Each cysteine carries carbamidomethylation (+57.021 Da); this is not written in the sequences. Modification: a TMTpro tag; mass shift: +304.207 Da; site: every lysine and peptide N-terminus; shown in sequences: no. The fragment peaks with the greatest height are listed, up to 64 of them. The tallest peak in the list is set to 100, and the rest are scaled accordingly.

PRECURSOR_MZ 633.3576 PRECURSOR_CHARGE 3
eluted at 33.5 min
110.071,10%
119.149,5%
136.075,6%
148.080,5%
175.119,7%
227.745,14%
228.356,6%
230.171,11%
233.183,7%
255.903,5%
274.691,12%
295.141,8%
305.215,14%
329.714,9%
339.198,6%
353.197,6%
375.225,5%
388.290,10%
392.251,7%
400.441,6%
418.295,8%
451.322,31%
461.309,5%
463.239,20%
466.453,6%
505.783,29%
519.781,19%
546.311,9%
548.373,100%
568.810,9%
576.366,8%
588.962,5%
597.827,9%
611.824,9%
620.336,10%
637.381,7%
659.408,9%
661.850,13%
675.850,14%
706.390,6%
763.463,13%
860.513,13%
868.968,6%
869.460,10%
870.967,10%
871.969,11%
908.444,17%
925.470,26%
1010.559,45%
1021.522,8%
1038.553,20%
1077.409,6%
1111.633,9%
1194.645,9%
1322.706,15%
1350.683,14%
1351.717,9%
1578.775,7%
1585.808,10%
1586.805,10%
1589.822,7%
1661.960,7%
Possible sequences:
* RDEYGLPSQPK: 99%
Modified residues: only the fixed ones
Mass error: -2.4 ppm
Bonds covered: 8 of 10
Organism: Homo sapiens
Precursor neutral mass: 1897.051 Da
Order not shown by the fragments: D2-E3, Y4-G5
What each peak is:
451.322,y(1)
548.373,y(2)
274.691,y(2)++
763.463,y(4)
860.513,y(5)
461.309,b(1)
353.197,b(3)++
925.470,b(5)
463.239,b(5)++
1038.553,b(6)
519.781,b(6)++
611.824,b(8)++
1350.683,b(9)
675.850,b(9)++
659.408,y(3)-NH3
908.444,b(5)-NH3
1021.522,b(6)-NH3
1010.559,a(6)
1322.706,a(9)
136.075,immonium Y
305.215,whole tag

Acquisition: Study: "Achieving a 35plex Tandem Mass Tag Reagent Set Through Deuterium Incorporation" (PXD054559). The biological source of the sample is Homo sapiens. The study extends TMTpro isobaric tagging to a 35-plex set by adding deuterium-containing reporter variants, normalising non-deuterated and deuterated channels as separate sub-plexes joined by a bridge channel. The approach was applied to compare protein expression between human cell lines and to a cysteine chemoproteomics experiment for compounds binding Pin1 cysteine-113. Recorded for this sample: material: cells. Proteins were subjected to digestion with trypsin. These are HCD spectra.